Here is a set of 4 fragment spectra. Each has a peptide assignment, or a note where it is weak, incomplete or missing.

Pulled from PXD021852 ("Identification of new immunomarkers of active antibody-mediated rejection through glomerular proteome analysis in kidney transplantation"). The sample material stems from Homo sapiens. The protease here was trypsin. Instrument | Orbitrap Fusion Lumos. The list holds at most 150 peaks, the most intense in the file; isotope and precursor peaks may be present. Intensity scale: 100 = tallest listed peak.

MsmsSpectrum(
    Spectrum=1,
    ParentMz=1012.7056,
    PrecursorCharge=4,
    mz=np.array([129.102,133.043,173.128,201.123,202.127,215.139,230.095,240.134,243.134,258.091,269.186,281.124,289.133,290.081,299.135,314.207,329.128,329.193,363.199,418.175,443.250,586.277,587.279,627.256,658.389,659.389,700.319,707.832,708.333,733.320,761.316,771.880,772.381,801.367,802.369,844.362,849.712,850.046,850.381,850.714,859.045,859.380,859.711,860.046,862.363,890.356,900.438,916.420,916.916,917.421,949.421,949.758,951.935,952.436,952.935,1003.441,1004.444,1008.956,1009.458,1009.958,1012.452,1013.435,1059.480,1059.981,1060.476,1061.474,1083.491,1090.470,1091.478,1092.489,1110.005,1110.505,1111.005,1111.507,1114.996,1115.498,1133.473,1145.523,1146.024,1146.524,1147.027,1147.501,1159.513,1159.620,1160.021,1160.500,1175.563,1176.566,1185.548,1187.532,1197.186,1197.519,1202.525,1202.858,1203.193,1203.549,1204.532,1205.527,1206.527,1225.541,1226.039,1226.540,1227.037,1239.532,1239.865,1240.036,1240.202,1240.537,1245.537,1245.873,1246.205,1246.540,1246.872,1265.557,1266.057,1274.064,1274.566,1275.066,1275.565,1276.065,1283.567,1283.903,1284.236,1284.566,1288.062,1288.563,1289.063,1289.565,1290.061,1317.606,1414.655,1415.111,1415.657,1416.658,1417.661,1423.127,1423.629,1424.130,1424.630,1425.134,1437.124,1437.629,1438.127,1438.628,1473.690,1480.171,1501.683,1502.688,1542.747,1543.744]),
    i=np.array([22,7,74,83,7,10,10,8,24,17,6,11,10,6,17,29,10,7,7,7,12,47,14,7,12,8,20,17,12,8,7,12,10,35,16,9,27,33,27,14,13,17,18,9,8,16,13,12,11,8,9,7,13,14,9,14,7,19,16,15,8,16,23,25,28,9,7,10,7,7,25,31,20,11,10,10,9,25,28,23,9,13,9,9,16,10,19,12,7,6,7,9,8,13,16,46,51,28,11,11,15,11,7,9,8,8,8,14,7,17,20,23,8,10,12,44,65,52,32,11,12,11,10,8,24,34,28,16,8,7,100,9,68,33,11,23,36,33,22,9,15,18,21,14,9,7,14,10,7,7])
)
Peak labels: {"329.193": "y3 +GPR", "586.277": "y5 +PC[Carbamidomethyl]", "700.319": "y6 +N", "801.367": "y7 +T", "900.438": "y8 +V", "1147.501": "y10 +SC[Carbamidomethyl]", "1317.606": "y12 +IG", "1414.655": "y13 +P", "707.832": "y13^2", "1542.747": "y14 +K", "771.880": "y14^2", "916.420": "y16^2 +C[Carbamidomethyl]E", "951.935": "y17^2 +A", "1008.956": "y18^2 +N", "1059.480": "y19^2 +T", "1110.005": "y20^2 +T", "1145.523": "y21^2 +A", "1225.541": "y22^2 +C[Carbamidomethyl]", "1274.064": "y23^2 +P", "849.712": "y23^3", "1423.127": "y26^2 +PSN", "1202.525": "y32^3", "1245.537": "y33^3 +E", "201.123": "b2 +SL", "314.207": "b3 +L", "443.250": "b4 +E", "1090.470": "b9", "1203.549": "b10 +L", "1501.683": "b13 +PSN", "1265.557": "y23-NH3^2", "1185.548": "b10-H2O", "173.128": "a2", "1175.563": "a10", "1473.690": "a13", "215.139": "internal LE-CO", "230.095": "internal PC[Carbamidomethyl]-CO", "243.134": "internal LE", "258.091": "internal PC[Carbamidomethyl]", "281.124": "internal PSN-H2O", "289.133": "internal C[Carbamidomethyl]K", "290.081": "internal C[Carbamidomethyl]E", "299.135": "internal PSN", "329.128": "internal PC[Carbamidomethyl]A", "418.175": "internal C[Carbamidomethyl]EK", "627.256": "internal PSNPC[Carbamidomethyl]A", "133.043": "immonium C(cam)", "202.127": "b2 iso1", "587.279": "y5 iso1", "708.333": "y13^2 iso1", "772.381": "y14^2 iso1", "802.369": "y7 iso1", "850.046": "y23^3 iso1", "850.381": "y23^3 iso2", "850.714": "y23^3 iso3", "916.916": "y16^2 iso1", "917.421": "y16^2 iso2", "952.436": "y17^2 iso1", "952.935": "y17^2 iso2", "1009.458": "y18^2 iso1", "1009.958": "y18^2 iso2", "1059.981": "y19^2 iso1", "1060.476": "y19^2 iso2", "1091.478": "b9 iso1", "1092.489": "b9 iso2", "1110.505": "y20^2 iso1", "1111.005": "y20^2 iso2", "1111.507": "y20^2 iso3", "1146.024": "y21^2 iso1", "1146.524": "y21^2 iso2", "1147.027": "y21^2 iso3", "1176.566": "a10 iso1", "1202.858": "y32^3 iso1", "1203.193": "y32^3 iso2", "1226.039": "y22^2 iso1", "1226.540": "y22^2 iso2", "1227.037": "y22^2 iso3", "1245.873": "y33^3 iso1", "1246.205": "y33^3 iso2", "1246.540": "y33^3 iso3", "1266.057": "y23-NH3^2 iso1", "1274.566": "y23^2 iso1", "1275.066": "y23^2 iso2", "1275.565": "y23^2 iso3", "1415.657": "y13 iso1", "1416.658": "y13 iso2", "1417.661": "y13 iso3", "1423.629": "y26^2 iso1", "1424.130": "y26^2 iso2", "1424.630": "y26^2 iso3", "1502.688": "b13 iso1", "1543.744": "y14 iso1"}
ID: SLLES[Formyl]EDC[Carbamidomethyl]KLPSNPC[Carbamidomethyl]ATTNAC[Carbamidomethyl]EKPIGSC[Carbamidomethyl]VTNPC[Carbamidomethyl]GPR [0.50] or SLLESEDC[Carbamidomethyl]KLPS[Formyl]NPC[Carbamidomethyl]ATTNAC[Carbamidomethyl]EKPIGSC[Carbamidomethyl]VTNPC[Carbamidomethyl]GPR [0.20] or SLLESEDC[Carbamidomethyl]K[Formyl]LPSNPC[Carbamidomethyl]ATTNAC[Carbamidomethyl]EKPIGSC[Carbamidomethyl]VTNPC[Carbamidomethyl]GPR [0.15]
Neutral mass: 4046.793 Da

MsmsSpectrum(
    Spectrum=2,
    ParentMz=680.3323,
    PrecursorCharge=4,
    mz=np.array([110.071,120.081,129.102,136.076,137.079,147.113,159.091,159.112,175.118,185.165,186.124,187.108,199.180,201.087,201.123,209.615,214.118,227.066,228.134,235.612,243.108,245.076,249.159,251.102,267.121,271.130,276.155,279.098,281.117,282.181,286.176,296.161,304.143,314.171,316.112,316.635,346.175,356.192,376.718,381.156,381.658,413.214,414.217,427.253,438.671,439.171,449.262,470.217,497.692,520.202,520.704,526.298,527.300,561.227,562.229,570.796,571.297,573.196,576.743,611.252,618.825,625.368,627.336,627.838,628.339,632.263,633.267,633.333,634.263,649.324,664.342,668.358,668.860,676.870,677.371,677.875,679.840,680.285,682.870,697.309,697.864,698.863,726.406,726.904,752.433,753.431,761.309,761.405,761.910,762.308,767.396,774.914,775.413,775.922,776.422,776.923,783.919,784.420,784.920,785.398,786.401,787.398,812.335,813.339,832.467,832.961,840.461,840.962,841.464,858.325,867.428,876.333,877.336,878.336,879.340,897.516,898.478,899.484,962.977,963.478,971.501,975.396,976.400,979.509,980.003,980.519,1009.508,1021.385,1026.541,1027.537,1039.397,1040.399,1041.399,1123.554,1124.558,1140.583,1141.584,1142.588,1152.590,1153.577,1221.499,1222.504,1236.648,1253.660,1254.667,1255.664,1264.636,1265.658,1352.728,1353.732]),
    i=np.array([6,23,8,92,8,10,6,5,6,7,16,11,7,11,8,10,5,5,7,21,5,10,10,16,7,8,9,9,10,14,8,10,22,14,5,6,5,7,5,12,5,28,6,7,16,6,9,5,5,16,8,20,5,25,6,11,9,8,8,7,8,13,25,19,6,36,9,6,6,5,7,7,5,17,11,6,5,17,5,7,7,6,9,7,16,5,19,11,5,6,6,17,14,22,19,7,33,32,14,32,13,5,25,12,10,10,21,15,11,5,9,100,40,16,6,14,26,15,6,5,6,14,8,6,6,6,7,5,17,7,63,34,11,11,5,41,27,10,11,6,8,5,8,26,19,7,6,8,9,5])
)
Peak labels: {"147.113": "y1 +K", "276.155": "y2 +E", "413.214": "y3 +H", "526.298": "y4 +L", "625.368": "y5 +V", "785.398": "y6 +C[Carbamidomethyl]", "898.478": "y7 +L", "1026.541": "y8 +Q", "1140.583": "y9 +N", "570.796": "y9^2", "1253.660": "y10 +L", "627.336": "y10^2", "1352.728": "y11 +V", "676.870": "y11^2", "726.406": "y12^2 +V", "783.919": "y13^2 +S[Formyl]", "840.461": "y14^2 +L", "979.509": "y16^2 +DY", "304.143": "b2 +RM[Oxidation]", "561.227": "b4 +PC[Carbamidomethyl]", "281.117": "b4^2", "632.263": "b5 +A", "316.635": "b5^2", "761.309": "b6 +E", "381.156": "b6^2", "876.333": "b7 +D", "438.671": "b7^2", "1039.397": "b8 +Y", "520.202": "b8^2", "576.743": "b9^2 +L", "129.102": "y1-H2O", "1009.508": "y8-NH3", "1123.554": "y9-NH3", "1236.648": "y10-NH3", "618.825": "y10-NH3^2", "668.358": "y11-NH3^2", "774.914": "y13-H2O^2", "697.309": "b6-CH4SO", "812.335": "b7-CH4SO", "858.325": "b7-H2O", "975.396": "b8-CH4SO", "1021.385": "b8-H2O", "201.087": "internal AE", "227.066": "internal ED-H2O", "228.134": "internal LN", "243.108": "internal NQ", "245.076": "internal ED", "251.102": "internal DY-CO", "279.098": "internal DY", "296.161": "internal S[Formyl]VV-H2O", "314.171": "internal S[Formyl]VV", "316.112": "internal AED", "356.192": "internal LNQ", "427.253": "internal LS[Formyl]VV", "573.196": "internal PC[Carbamidomethyl]AED", "110.071": "immonium H", "136.076": "immonium Y", "137.079": "immonium Y iso1", "381.658": "b6^2 iso1", "414.217": "y3 iso1", "439.171": "b7^2 iso1", "520.704": "b8^2 iso1", "527.300": "y4 iso1", "562.229": "b4 iso1", "571.297": "y9^2 iso1", "627.838": "y10^2 iso1", "628.339": "y10^2 iso2", "633.267": "b5 iso1", "668.860": "y11-NH3^2 iso1", "677.371": "y11^2 iso1", "677.875": "y11^2 iso2", "726.904": "y12^2 iso1", "762.308": "b6 iso1", "775.413": "y13-H2O^2 iso1", "784.420": "y13^2 iso1", "784.920": "y13^2 iso2", "786.401": "y6 iso1", "787.398": "y6 iso2", "813.339": "b7-CH4SO iso1", "840.962": "y14^2 iso1", "841.464": "y14^2 iso2", "877.336": "b7 iso1", "878.336": "b7 iso2", "879.340": "b7 iso3", "899.484": "y7 iso1", "976.400": "b8-CH4SO iso1", "980.003": "y16^2 iso1", "1027.537": "y8 iso1", "1040.399": "b8 iso1", "1041.399": "b8 iso2", "1124.558": "y9-NH3 iso1", "1141.584": "y9 iso1", "1142.588": "y9 iso2", "1254.667": "y10 iso1", "1255.664": "y10 iso2", "1353.732": "y11 iso1"}
ID: RM[Oxidation]PC[Carbamidomethyl]AEDYLS[Formyl]VVLNQLC[Carbamidomethyl]VLHEK [0.85]
Elemental formula: C116H188N32O37S3 | Precursor error: +0.9 ppm | Neutral mass: 2717.300 Da

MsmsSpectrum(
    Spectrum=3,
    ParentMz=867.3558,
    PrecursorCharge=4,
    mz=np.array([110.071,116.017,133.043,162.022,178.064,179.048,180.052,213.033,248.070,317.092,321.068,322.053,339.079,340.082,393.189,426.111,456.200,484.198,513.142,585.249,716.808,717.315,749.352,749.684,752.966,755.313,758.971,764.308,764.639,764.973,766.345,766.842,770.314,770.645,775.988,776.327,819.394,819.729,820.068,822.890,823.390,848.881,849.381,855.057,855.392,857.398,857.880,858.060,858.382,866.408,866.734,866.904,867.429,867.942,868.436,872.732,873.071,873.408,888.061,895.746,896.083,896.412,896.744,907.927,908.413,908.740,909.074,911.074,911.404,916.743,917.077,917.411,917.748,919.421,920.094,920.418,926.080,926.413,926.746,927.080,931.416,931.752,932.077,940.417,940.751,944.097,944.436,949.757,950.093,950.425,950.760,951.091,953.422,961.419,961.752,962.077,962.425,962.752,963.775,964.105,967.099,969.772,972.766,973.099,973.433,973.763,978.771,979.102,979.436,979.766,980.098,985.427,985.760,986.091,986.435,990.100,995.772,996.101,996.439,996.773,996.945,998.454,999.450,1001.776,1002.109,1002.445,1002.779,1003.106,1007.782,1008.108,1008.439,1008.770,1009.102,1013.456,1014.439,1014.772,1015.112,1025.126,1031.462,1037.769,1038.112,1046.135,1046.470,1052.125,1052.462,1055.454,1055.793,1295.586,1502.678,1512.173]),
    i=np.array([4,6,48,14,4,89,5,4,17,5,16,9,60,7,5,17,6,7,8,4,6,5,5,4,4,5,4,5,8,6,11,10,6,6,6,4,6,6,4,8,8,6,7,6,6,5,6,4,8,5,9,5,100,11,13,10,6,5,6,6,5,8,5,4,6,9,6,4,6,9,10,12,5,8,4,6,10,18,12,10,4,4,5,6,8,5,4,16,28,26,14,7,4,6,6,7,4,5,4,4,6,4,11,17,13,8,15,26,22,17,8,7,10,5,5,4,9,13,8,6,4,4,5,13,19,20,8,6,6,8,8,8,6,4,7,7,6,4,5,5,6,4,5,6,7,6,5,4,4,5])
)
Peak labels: {"179.048": "y1 +C[Carbamidomethyl]", "339.079": "y2 +C[Carbamidomethyl]", "426.111": "y3 +S", "513.142": "y4 +S", "484.198": "b4", "585.249": "b5 +T", "770.314": "b12^2", "855.057": "b21^3", "908.413": "b22^3 +C[Carbamidomethyl]", "1014.439": "b25^3 +C[Carbamidomethyl]AS", "321.068": "y2-H2O", "961.419": "b16-H2O^2", "456.200": "a4", "110.071": "immonium H", "133.043": "immonium C(cam)", "180.052": "y1 iso1", "340.082": "y2 iso1", "855.392": "b21^3 iso1", "908.740": "b22^3 iso1", "909.074": "b22^3 iso2", "1014.772": "b25^3 iso1", "1015.112": "b25^3 iso2"}
ID: VSC[Carbamidomethyl]HTTC[Carbamidomethyl]YRP[Oxidation]TC[Carbamidomethyl]VISTC[Carbamidomethyl]PRPLC[Carbamidomethyl]C[Carbamidomethyl]ASSC[Carbamidomethyl]C[Carbamidomethyl] [0.30]
Neutral mass: 3465.394 Da

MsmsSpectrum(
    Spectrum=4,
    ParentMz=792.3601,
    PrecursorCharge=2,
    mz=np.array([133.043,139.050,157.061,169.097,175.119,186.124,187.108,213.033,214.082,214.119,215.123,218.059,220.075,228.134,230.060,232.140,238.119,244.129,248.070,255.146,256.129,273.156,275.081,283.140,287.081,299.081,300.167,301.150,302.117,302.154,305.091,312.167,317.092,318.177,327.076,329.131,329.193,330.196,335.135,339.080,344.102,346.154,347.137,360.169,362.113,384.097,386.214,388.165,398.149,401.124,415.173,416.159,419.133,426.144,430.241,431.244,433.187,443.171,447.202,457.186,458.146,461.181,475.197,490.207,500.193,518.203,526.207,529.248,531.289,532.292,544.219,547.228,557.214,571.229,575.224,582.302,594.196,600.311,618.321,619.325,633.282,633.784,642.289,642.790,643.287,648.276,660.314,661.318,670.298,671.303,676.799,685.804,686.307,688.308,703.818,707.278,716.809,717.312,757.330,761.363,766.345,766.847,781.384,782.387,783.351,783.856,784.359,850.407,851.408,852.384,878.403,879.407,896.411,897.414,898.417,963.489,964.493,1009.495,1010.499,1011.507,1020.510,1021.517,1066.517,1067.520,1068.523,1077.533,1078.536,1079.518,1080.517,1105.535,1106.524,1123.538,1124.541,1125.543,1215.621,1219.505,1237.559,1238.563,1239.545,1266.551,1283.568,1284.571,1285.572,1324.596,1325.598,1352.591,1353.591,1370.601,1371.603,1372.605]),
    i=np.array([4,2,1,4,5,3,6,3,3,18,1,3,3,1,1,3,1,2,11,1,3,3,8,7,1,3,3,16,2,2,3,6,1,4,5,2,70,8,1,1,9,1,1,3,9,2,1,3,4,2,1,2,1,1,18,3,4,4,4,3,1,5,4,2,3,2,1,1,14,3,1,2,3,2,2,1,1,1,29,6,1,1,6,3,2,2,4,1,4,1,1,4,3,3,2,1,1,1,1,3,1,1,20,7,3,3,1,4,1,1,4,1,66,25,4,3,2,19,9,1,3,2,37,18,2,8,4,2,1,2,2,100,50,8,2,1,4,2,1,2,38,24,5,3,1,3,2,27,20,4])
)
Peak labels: {"175.119": "y1 +R", "232.140": "y2 +G", "329.193": "y3 +P", "430.241": "y4 +T", "531.289": "y5 +T", "618.321": "y6 +S", "781.384": "y7 +Y", "896.411": "y8 +S[Formyl]", "1009.495": "y9 +L", "1066.517": "y10 +G", "1123.538": "y11 +G", "1283.568": "y12 +C[Carbamidomethyl]", "642.289": "y12^2", "1370.601": "y13 +S", "685.804": "y13^2", "214.119": "b3 +GGV", "301.150": "b4 +S", "461.181": "b5 +C[Carbamidomethyl]", "518.203": "b6 +G", "575.224": "b7 +G", "688.308": "b8 +L", "312.167": "y3-NH3", "600.311": "y6-H2O", "878.403": "y8-H2O", "1105.535": "y11-H2O", "1266.551": "y12-NH3", "633.282": "y12-H2O^2", "676.799": "y13-H2O^2", "283.140": "b4-H2O", "443.171": "b5-H2O", "500.193": "b6-H2O", "557.214": "b7-H2O", "670.298": "b8-H2O", "186.124": "a3", "273.156": "a4", "433.187": "a5", "490.207": "a6", "547.228": "a7", "660.314": "a8", "783.351": "precursor-H2O^2", "169.097": "internal VS-H2O", "187.108": "internal VS", "218.059": "internal C[Carbamidomethyl]G", "220.075": "internal SC[Carbamidomethyl]-CO", "228.134": "internal GGL", "230.060": "internal SC[Carbamidomethyl]-H2O", "238.119": "internal TPG-H2O", "244.129": "internal GVS", "248.070": "internal SC[Carbamidomethyl]", "256.129": "internal TPG", "275.081": "internal C[Carbamidomethyl]GG", "287.081": "internal SC[Carbamidomethyl]G-H2O", "305.091": "internal SC[Carbamidomethyl]G", "329.131": "internal VSC[Carbamidomethyl]-H2O", "347.137": "internal VSC[Carbamidomethyl]", "362.113": "internal SC[Carbamidomethyl]GG", "388.165": "internal C[Carbamidomethyl]GGL", "133.043": "immonium C(cam)", "215.123": "b3 iso1", "302.154": "b4 iso1", "330.196": "y3 iso1", "431.244": "y4 iso1", "532.292": "y5 iso1", "619.325": "y6 iso1", "633.784": "y12-H2O^2 iso1", "642.790": "y12^2 iso1", "643.287": "y12^2 iso2", "661.318": "a8 iso1", "671.303": "b8-H2O iso1", "686.307": "y13^2 iso1", "782.387": "y7 iso1", "783.856": "precursor-H2O^2 iso1", "784.359": "precursor-H2O^2 iso2", "879.407": "y8-H2O iso1", "897.414": "y8 iso1", "898.417": "y8 iso2", "1010.499": "y9 iso1", "1011.507": "y9 iso2", "1067.520": "y10 iso1", "1068.523": "y10 iso2", "1124.541": "y11 iso1", "1125.543": "y11 iso2", "1284.571": "y12 iso1", "1285.572": "y12 iso2", "1371.603": "y13 iso1", "1372.605": "y13 iso2"}
ID: GGVSC[Carbamidomethyl]GGLS[Formyl]YSTTPGR [0.90]
Elemental formula: C64H102N20O25S | Precursor error: +0.7 ppm | Neutral mass: 1582.706 Da